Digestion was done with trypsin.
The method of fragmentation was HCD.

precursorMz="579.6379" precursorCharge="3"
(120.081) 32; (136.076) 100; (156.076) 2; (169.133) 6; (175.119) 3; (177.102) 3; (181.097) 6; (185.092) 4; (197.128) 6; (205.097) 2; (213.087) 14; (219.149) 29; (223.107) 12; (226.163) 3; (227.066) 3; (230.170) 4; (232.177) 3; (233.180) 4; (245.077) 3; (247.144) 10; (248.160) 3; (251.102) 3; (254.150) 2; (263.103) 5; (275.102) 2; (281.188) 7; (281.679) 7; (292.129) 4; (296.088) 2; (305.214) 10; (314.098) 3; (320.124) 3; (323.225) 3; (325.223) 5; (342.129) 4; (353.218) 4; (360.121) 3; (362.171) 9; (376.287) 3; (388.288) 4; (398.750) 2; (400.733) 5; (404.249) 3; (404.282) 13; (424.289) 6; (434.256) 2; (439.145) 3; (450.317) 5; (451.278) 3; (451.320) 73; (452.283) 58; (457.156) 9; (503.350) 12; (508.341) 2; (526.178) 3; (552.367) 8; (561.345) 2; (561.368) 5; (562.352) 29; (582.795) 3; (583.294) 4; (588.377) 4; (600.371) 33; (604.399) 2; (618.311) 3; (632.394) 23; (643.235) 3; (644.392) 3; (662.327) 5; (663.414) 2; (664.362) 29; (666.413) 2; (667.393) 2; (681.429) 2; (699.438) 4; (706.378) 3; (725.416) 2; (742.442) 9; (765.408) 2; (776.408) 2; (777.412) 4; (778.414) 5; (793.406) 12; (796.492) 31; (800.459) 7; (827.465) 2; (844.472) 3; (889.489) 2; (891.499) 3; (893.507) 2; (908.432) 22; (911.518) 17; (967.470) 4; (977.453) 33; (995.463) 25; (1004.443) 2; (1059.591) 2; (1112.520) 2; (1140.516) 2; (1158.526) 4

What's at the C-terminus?
Residue: lysine (K).

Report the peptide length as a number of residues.
The peptide has 9 residues.

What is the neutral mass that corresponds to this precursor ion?
1735.892 Da, the result of (m/z minus 1.00728) times 3.

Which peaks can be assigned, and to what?
| m/z | ion |
|---|---|
| 451.32 | y1 |
| 226.16 | y1^2 |
| 742.44 | y3 |
| 452.28 | b1 |
| 664.36 | b3 |
| 793.41 | b4 |
| 908.43 | b5 |
| 995.46 | b6 |
| 1158.53 | b7 |
| 561.37 | y2-18 |
| 562.35 | y2-17 |
| 281.68 | y2-17^2 |
| 725.42 | y3-17 |
| 977.45 | b6-18 |
| 1140.52 | b7-18 |
| 424.29 | a1 |
| 765.41 | a4 |
| 967.47 | a6 |
| 185.09 | PD-28 internal |
| 213.09 | PD internal |
| 223.11 | SY-28 internal |
| 227.07 | DE-18 internal |
| 245.08 | DE internal |
| 251.10 | SY internal |
| 292.13 | YQ internal |
| 342.13 | PDE internal |
| 457.16 | PDED internal |
| 120.08 | imm F |
| 136.08 | imm Y |
| 305.21 | whole tag |

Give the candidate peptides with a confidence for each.
(tmtpro)-FPDEDSYQK(tmtpro) (almost certain)

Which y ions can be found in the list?
y1 and y3.

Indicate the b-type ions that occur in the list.
b1, b3, b4, b5, b6 and b7.

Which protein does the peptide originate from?
Phosphofurin acidic cluster sorting protein 1 (Pacs1, Q8K212), residues 734 to 742.

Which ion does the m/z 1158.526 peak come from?
The peak at m/z 1158.526 is assigned to b7, which represents the first 7 residues (FPDEDSY), charge 1+.